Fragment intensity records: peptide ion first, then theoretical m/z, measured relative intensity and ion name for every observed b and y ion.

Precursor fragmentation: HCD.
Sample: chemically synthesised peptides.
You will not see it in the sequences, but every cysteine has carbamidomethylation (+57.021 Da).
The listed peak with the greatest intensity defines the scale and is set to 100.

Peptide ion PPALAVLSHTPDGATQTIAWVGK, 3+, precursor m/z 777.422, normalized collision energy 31
-----
[147.113, 32] [y1]
[195.113, 7] [b2]
[204.134, 53] [y2]
[266.150, 15] [b3]
[303.203, 34] [y3]
[379.234, 19] [b4]
[443.761, 60] [b9++]
[450.271, 13] [b5]
[489.282, 31] [y4]
[494.285, 100] [b10++]
[549.340, 13] [b6]
[560.319, 24] [y5]
[600.325, 18] [b12++]
[662.424, 11] [b7]
[664.354, 25] [b14++]
[672.351, 68] [y13++]
[722.875, 11] [y14++]
[774.451, 17] [y7]
[829.431, 20] [b17++]
[886.515, 23] [b9]
[921.491, 22] [b19++]
[987.562, 40] [b10]
[1003.557, 17] [y9]
[1131.616, 24] [y11]
[1343.695, 74] [y13]
-----

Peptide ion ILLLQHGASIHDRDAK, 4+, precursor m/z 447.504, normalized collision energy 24
-----
[147.113, 22] [y1]
[218.150, 39] [y2]
[227.175, 47] [b2]
[340.259, 5] [b3]
[371.186, 13] [y6++]
[402.871, 5] [y11+++]
[445.557, 7] [y12+++]
[483.252, 34] [y13+++]
[489.278, 8] [y4]
[520.946, 100] [y14+++]
[535.273, 33] [y10++]
[558.641, 44] [y15+++]
[603.802, 57] [y11++]
[604.305, 41] [y5]
[667.832, 32] [y12++]
[724.374, 37] [y13++]
[741.364, 5] [y6]
-----

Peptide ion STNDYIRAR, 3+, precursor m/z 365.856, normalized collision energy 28
-----
[175.119, 15] [y1]
[189.087, 6] [b2]
[246.156, 4] [y2]
[258.174, 3] [y4++]
[339.706, 27] [y5++]
[397.219, 18] [y6++]
[454.241, 100] [y7++]
[504.765, 36] [y8++]
[678.405, 1] [y5]
[793.432, 1] [y6]
-----

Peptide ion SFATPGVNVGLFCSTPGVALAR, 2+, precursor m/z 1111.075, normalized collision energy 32
-----
[175.119, 13] [y1]
[235.108, 46] [b2]
[306.145, 43] [b3]
[359.240, 8] [y3]
[407.193, 18] [b4]
[430.277, 20] [y4]
[660.335, 5] [b7]
[683.420, 56] [y7]
[784.468, 5] [y8]
[871.500, 24] [y9]
[873.446, 6] [b9]
[907.983, 35] [y18++]
[1031.530, 47] [y10]
[1178.599, 61] [y11]
[1291.683, 17] [y12]
[1348.704, 100] [y13]
[1447.773, 23] [y14]
[1561.816, 46] [y15]
[1717.905, 6] [y17]
[1814.958, 28] [y18]
-----

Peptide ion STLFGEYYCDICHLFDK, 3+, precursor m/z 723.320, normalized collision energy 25
-----
[147.113, 4] [y1]
[189.087, 18] [b2]
[302.171, 15] [b3]
[409.208, 4] [y3]
[449.239, 6] [b4]
[522.292, 5] [y4]
[659.351, 4] [y5]
[685.797, 6] [y10++]
[767.329, 14] [y11++]
[831.850, 7] [y12++]
[860.361, 88] [y13++]
[933.895, 100] [y14++]
[990.437, 44] [y15++]
[1207.523, 5] [y9]
[1370.587, 4] [y10]
-----

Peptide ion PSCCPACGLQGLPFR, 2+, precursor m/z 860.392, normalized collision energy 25
-----
[175.119, 11] [y1]
[185.092, 8] [b2]
[345.123, 19] [b3]
[419.240, 67] [y3]
[505.153, 31] [b4]
[589.346, 24] [y5]
[608.319, 21] [y11++]
[688.334, 12] [y12++]
[768.349, 26] [y13++]
[811.865, 13] [y14++]
[887.510, 14] [y8]
[1047.540, 21] [y9]
[1215.630, 100] [y11]
[1301.544, 19] [b12]
[1375.661, 30] [y12]
-----

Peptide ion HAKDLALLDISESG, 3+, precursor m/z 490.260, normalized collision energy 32
-----
[163.071, 83] [y2]
[209.103, 14] [b2]
[283.158, 1] [b5++]
[292.114, 1] [y3]
[318.677, 7] [b6++]
[337.198, 2] [b3]
[375.219, 23] [b7++]
[379.146, 1] [y4]
[431.761, 14] [b8++]
[452.225, 6] [b4]
[489.274, 100] [b9++]
[492.230, 2] [y5]
[545.816, 8] [b10++]
[565.309, 9] [b5]
[589.332, 4] [b11++]
[636.346, 21] [b6]
[749.430, 26] [b7]
[862.515, 10] [b8]
[977.541, 31] [b9]
[1090.625, 2] [b10]
-----

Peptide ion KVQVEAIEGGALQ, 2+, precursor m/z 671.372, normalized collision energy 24
-----
[147.076, 100] [y1]
[228.171, 1] [b2]
[260.160, 59] [y2]
[331.198, 4] [y3]
[356.229, 5] [b3]
[384.734, 1] [b7++]
[388.219, 3] [y4]
[445.241, 12] [y5]
[449.256, 2] [b8++]
[455.298, 8] [b4]
[477.766, 5] [b9++]
[506.277, 26] [b10++]
[541.796, 31] [b11++]
[574.283, 20] [y6]
[584.340, 11] [b5]
[598.338, 9] [b12++]
[655.377, 10] [b6]
[687.367, 7] [y7]
[758.404, 4] [y8]
[768.461, 27] [b7]
[887.447, 4] [y9]
[897.504, 17] [b8]
[954.525, 4] [b9]
[986.515, 2] [y10]
[1011.547, 12] [b10]
[1082.584, 70] [b11]
[1114.574, 1] [y11]
[1195.668, 58] [b12]
-----